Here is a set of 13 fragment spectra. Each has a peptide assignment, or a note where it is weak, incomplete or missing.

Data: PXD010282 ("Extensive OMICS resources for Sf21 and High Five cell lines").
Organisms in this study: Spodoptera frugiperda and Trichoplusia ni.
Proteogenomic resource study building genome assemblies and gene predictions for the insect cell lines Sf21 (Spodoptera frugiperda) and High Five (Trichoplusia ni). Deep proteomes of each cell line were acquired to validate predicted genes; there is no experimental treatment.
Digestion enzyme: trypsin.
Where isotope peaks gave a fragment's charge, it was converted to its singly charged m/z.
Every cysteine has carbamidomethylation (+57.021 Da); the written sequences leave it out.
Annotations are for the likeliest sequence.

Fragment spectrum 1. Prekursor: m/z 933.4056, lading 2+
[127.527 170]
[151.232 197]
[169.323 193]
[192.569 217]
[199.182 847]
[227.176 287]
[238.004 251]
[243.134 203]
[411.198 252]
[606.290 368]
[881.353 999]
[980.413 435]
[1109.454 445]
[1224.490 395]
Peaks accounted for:
- 199.182: a(2)
- 227.176: b(2)
- 243.134: internal IE
- 606.290: y(5)
- 881.353: y(7)
- 980.413: y(8)
- 1109.454: y(9)
- 1224.490: y(10)
Rank 1: ILNDWDEVCDGCIEK
ID confidence: 0.90
Chemical formula: C78H120N20O29S2 | Error: -0.3 ppm

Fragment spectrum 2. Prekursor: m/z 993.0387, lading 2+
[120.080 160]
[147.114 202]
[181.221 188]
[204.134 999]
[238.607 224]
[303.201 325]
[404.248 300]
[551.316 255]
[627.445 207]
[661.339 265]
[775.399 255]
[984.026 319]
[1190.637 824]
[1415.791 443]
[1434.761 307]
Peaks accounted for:
- 120.080: imm F
- 147.114: y(1)
- 204.134: y(2)
- 303.201: y(3)
- 404.248: y(4)
- 551.316: y(5)
- 661.339: b(13) 2+
- 984.026: p-H2O 2+
- 1190.637: y(11)
- 1415.791: y(13)
- 1434.761: b(14)
Rank 1: APVSNTPKPISDNIFTVGK
ID confidence: 0.90
Chemical formula: C89H145N23O28 | Error: -0.0 ppm

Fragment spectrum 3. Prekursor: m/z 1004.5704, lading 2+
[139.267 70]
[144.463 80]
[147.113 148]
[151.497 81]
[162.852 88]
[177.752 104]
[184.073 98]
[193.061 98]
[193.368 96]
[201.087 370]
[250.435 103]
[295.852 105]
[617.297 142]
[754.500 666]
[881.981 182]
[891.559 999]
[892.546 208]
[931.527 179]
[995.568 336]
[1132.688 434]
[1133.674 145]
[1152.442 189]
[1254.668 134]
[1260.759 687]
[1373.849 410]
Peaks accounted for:
- 147.113: y(1)
- 201.087: b(2)
- 617.297: b(6)-H2O
- 754.500: y(7)
- 881.981: b(16) 2+
- 891.559: y(8)
- 931.527: b(17) 2+
- 995.568: p-H2O 2+
- 1132.688: y(10)
- 1254.668: b(11)
- 1260.759: y(11)
- 1373.849: y(12)
Rank 1: EALSSFIQQIHGRPVVVK
ID confidence: 0.90
Chemical formula: C91H150N26O25 | Error: -0.1 ppm

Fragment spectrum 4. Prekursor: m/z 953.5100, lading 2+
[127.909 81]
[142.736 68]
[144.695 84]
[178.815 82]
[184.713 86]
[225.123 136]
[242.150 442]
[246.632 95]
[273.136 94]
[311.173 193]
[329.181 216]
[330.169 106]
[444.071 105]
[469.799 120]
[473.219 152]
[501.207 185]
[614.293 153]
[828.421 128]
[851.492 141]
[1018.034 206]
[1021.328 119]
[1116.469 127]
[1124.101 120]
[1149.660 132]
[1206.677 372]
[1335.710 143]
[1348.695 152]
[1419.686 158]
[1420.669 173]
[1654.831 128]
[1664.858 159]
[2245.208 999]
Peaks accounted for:
- 225.123: b(2)-NH3
- 242.150: b(2)
- 311.173: b(3)-H2O
- 329.181: b(3)
- 330.169: internal SLE
- 851.492: y(7)
- 1149.660: y(10)
- 1206.677: y(11)
- 1335.710: y(12)
- 1664.858: y(15)
Rank 1: LQSLEEGGQLSDLYLIK
ID confidence: 0.90
Chemical formula: C85H140N20O29 | Error: -2.1 ppm

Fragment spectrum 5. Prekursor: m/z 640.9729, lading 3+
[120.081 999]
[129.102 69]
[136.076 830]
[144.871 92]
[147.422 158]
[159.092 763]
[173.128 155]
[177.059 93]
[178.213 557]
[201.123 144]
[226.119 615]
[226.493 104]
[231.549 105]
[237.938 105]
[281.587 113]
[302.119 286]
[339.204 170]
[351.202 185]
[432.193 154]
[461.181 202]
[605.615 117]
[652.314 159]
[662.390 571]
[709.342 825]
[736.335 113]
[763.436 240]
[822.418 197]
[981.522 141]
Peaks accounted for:
- 120.081: imm F
- 129.102: y(1)-H2O
- 136.076: imm Y
- 351.202: y(3)
- 432.193: b(4)
- 662.390: y(6)
- 763.436: y(7)
Rank 1: CSLAESEYFATPITFGK
ID confidence: 0.90
Chemical formula: C87H129N19O28S | Error: -0.3 ppm

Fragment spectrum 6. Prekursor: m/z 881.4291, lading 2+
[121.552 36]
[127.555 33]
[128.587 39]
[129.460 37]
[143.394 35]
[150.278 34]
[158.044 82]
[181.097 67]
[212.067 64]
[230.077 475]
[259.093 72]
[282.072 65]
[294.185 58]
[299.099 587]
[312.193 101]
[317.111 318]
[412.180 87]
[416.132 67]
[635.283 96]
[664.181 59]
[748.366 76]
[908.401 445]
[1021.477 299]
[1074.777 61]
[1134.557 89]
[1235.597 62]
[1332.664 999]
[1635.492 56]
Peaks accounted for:
- 212.067: b(2)-H2O
- 230.077: b(2)
- 299.099: b(3)-H2O
- 312.193: internal LPT
- 317.111: b(3)
- 412.180: b(4)-H2O
- 635.283: y(5)
- 748.366: y(6)
- 908.401: y(7)
- 1021.477: y(8)
- 1134.557: y(9)
- 1235.597: y(10)
- 1332.664: y(11)
Rank 1: NDSLPTLICLNCVDK
ID confidence: 0.99
Chemical formula: C73H124N20O26S2 | Error: -0.0 ppm

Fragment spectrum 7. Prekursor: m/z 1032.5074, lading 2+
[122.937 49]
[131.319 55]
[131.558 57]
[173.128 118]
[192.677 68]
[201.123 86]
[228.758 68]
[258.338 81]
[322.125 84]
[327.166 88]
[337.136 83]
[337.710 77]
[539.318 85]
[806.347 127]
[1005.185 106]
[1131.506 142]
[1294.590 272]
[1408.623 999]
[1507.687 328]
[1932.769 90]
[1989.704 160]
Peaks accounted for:
- 173.128: a(2)
- 201.123: b(2)
- 539.318: b(6)-H2O
- 806.347: y(6)
- 1131.506: y(9)
- 1294.590: y(10)
- 1408.623: y(11)
- 1507.687: y(12)
Rank 1: TVVSGLVNYVPEEEMQNR
ID confidence: 0.90
Chemical formula: C88H142N24O31S | Error: +0.4 ppm

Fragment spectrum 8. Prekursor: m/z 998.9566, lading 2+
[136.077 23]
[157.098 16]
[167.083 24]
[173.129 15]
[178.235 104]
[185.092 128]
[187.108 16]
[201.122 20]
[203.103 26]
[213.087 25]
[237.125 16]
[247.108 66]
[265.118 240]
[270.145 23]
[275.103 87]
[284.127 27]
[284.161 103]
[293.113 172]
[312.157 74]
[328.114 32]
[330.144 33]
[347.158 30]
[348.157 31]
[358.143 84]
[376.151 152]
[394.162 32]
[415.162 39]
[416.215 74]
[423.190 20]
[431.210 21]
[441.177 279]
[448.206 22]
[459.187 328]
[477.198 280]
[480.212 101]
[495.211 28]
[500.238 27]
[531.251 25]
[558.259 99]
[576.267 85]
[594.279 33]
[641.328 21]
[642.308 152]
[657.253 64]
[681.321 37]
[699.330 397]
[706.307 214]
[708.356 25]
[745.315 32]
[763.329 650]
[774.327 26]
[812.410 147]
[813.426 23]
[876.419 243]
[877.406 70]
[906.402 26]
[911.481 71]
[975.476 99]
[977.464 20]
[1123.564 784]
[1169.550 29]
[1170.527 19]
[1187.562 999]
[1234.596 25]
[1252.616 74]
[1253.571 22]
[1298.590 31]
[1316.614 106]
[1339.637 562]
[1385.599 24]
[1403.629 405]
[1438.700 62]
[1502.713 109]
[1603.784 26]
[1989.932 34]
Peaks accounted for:
- 136.077: imm Y
- 173.129: internal TV-CO
- 185.092: internal PD-CO
- 187.108: internal VS
- 201.122: internal TV
- 203.103: internal TT
- 213.087: internal PD
- 265.118: a(2)
- 275.103: b(2)-H2O
- 284.127: internal GPE
- 293.113: b(2)
- 312.157: internal PDV
- 376.151: b(3)-H2O
- 394.162: b(3)
- 416.215: y(4)-CH4SO
- 423.190: y(3)
- 477.198: b(4)-H2O
- 480.212: y(4)
- 495.211: b(4)
- 576.267: b(5)-H2O
- 594.279: b(5)
- 642.308: y(6)-CH4SO
- 681.321: b(6)
- 699.330: y(7)-CH4SO
- 706.307: y(6)
- 745.315: y(7)-H2O
- 763.329: y(7)
- 876.419: y(8)
- 911.481: y(9)-CH4SO
- 975.476: y(9)
- 1123.564: y(11)-CH4SO
- 1169.550: y(11)-H2O
- 1170.527: y(11)-NH3
- 1187.562: y(11)
- 1234.596: b(11)
- 1252.616: y(12)-CH4SO
- 1298.590: y(12)-H2O
- 1316.614: y(12)
- 1339.637: y(13)-CH4SO
- 1403.629: y(13)
- 1438.700: y(14)-CH4SO
- 1502.713: y(14)
- 1603.784: y(15)
Rank 1: EYTTVSEPDVLGPEGM[+15.9949]EK
ID confidence: 0.99
Chemical formula: C85H133N19O34S | Error: +0.2 ppm

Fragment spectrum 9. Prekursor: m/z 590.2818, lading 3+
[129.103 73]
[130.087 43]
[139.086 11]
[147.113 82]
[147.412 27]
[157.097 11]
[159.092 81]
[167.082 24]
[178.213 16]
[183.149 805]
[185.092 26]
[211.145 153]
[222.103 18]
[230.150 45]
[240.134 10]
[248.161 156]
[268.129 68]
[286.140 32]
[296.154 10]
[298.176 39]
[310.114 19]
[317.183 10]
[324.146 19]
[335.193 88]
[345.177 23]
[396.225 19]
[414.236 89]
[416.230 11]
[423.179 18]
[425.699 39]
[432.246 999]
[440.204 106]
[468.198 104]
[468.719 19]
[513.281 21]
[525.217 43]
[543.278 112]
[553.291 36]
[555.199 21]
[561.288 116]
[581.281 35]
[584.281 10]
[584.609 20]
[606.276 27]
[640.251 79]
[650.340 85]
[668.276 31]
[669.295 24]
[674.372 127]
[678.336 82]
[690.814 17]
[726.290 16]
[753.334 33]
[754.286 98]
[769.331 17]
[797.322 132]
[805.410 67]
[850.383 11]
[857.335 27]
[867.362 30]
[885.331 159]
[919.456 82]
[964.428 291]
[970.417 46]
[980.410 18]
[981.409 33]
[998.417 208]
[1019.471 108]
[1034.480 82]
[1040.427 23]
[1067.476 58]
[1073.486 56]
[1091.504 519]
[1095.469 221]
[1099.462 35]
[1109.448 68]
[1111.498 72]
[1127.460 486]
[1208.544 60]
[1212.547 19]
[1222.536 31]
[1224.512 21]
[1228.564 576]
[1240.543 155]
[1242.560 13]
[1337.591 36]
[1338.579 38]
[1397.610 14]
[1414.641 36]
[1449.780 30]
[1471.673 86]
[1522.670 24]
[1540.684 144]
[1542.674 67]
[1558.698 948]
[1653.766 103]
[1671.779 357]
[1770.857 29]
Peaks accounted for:
- 414.236: b(3)-H2O
- 432.246: b(3)
- 584.281: p-H2O 3+
- 584.609: p-NH3 3+
- 669.295: y(12) 2+
- 674.372: b(5)
- 805.410: b(6)
- 964.428: y(9)
- 1095.469: y(10)
- 1224.512: y(11)
- 1337.591: y(12)
Rank 1: RM[+15.9949]KLEMDQSGVSSER
ID confidence: 0.80

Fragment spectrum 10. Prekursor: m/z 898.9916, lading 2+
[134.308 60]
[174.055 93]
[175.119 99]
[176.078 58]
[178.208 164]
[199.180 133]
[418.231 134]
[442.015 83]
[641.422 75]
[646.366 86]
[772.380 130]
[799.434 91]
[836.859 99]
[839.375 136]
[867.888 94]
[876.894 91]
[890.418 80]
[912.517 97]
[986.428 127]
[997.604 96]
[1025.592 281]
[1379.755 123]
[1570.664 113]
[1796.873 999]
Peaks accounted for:
- 418.231: y(4)
- 772.380: y(8)
- 799.434: b(7)
- 912.517: b(8)
- 997.604: a(9)
- 1025.592: b(9)
- 1379.755: b(13)
Rank 1: LRLSVDDLIPGAEPSSK
ID confidence: 0.90
Chemical formula: C78H133N21O27 | Error: +0.4 ppm

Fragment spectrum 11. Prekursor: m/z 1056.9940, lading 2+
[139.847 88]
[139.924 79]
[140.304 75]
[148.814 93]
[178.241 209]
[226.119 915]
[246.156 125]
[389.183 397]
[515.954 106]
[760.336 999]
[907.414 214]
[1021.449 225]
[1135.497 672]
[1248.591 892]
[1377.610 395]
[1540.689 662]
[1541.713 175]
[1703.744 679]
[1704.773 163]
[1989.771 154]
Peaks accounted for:
- 226.119: internal PQ
- 246.156: y(2)
- 389.183: internal PQY
- 760.336: y(6)
- 907.414: y(7)
- 1021.449: y(8)
- 1135.497: y(9)
- 1248.591: y(10)
- 1377.610: y(11)
- 1540.689: y(12)
- 1703.744: y(13)
Rank 1: IAPQYYELNNFPQCEAR
ID confidence: 0.99
Chemical formula: C94H137N25O29S | Error: -0.0 ppm

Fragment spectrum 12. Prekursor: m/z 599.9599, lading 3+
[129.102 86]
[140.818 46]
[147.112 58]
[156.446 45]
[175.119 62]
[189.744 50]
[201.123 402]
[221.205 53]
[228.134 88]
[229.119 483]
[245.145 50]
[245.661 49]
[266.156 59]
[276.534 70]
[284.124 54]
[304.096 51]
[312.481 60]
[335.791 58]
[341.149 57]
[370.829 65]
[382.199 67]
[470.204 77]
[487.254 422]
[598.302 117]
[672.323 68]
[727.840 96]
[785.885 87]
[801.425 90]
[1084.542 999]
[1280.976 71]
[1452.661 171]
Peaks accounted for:
- 129.102: y(1)-H2O
- 147.112: y(1)
- 201.123: a(2)
- 228.134: internal VQ
- 229.119: b(2)
- 284.124: internal PAD
- 470.204: internal PADW
- 487.254: y(4)
- 598.302: internal PADWK
- 801.425: y(6)
- 1084.542: y(9)
- 1452.661: y(12)-H2O
Rank 1: VEVQEEPADWKPQDK
ID confidence: 0.90
Chemical formula: C79H120N20O28 | Error: -0.1 ppm

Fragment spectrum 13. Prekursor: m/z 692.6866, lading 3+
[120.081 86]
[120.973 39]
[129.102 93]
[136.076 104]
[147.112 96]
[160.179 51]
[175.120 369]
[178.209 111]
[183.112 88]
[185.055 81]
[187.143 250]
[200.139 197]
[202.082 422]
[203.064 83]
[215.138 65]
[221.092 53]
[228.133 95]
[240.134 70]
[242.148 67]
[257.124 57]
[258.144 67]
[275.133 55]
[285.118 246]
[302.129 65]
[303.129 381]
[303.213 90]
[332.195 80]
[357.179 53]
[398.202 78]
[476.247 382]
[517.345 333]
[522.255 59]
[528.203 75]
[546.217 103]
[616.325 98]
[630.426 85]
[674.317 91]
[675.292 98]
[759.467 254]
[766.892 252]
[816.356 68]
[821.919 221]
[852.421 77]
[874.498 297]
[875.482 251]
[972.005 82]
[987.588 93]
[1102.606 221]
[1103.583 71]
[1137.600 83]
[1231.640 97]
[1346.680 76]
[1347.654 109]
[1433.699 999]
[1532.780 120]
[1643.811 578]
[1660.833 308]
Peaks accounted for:
- 175.120: y(1)
- 185.055: b(2)-NH3
- 187.143: internal TI-CO
- 200.139: y(3)-NH3 2+
- 202.082: b(2)
- 203.064: internal SD
- 215.138: internal TI
- 228.133: internal QV
- 242.148: internal IQ
- 275.133: a(3)
- 285.118: b(3)-H2O
- 303.129: b(3)
- 303.213: y(2)
- 398.202: b(4)-H2O
- 517.345: y(4)
- 616.325: y(10) 2+
- 630.426: y(5)
- 759.467: y(6)
- 766.892: y(13) 2+
- 821.919: y(14)-H2O 2+
- 874.498: y(7)
- 987.588: y(8)
- 1102.606: y(9)
- 1231.640: y(10)
- 1346.680: y(11)
- 1433.699: y(12)
- 1532.780: y(13)
- 1643.811: y(14)-NH3
- 1660.833: y(14)
Rank 1: SNTIQVSDEDLDEITIKR
ID confidence: 0.99
Chemical formula: C86H146N24O35 | Error: -0.1 ppm